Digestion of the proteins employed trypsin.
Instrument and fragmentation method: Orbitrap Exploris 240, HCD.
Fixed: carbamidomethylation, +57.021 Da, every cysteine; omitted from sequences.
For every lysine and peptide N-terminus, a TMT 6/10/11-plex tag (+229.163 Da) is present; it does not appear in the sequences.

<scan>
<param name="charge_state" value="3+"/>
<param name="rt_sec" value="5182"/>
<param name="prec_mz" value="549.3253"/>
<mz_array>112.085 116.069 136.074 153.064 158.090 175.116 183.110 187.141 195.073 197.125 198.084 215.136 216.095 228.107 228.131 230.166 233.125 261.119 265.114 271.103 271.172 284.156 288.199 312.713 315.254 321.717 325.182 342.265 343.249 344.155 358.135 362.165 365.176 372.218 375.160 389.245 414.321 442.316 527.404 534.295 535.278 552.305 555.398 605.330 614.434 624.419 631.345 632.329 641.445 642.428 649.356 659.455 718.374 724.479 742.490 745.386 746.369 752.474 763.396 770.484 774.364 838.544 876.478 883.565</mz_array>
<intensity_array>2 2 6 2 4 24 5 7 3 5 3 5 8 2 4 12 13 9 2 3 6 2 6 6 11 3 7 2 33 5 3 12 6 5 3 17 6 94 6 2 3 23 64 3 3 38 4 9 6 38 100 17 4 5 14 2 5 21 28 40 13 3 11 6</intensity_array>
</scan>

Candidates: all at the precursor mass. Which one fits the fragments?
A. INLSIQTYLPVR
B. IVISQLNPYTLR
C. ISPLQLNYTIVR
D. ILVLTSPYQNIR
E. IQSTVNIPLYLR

Option: B; peptide: IVISQLNPYTLR. Matched b and y ions stand at 4 for A, 14 for B, 2 for C, 4 for D and 3 for E.

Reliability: 99%
Peak labels: 112.085: Imm-R-17, 136.074: Imm-Y, 158.090: y1-17, 175.116: y1, 187.141: int(TL-28), 197.125: int(TL-18), 198.084: int(SQ-18), 215.136: int(TL), 216.095: int(SQ), 228.131: int(LN), 230.166: tag ion, 233.125: int(PY-28), 261.119: int(PY), 265.114: int(YT), 271.172: y2-17, 288.199: y2, 315.254: a1, 325.182: y5^2, 343.249: b1, 344.155: int(PYT-18), 362.165: int(PYT), 372.218: y3-17, 375.160: int(NPY), 389.245: y3, 414.321: a2, 442.316: b2, 527.404: a3, 534.295: y4-18, 535.278: y4-17, 552.305: y4, 555.398: b3, 614.434: a4, 624.419: b4-18, 631.345: y5-18, 632.329: y5-17, 642.428: b4, 649.356: y5, 742.490: a5, 745.386: y6-18, 746.369: y6-17, 752.474: b5-18, 763.396: y6, 770.484: b5, 876.478: y7, 883.565: b6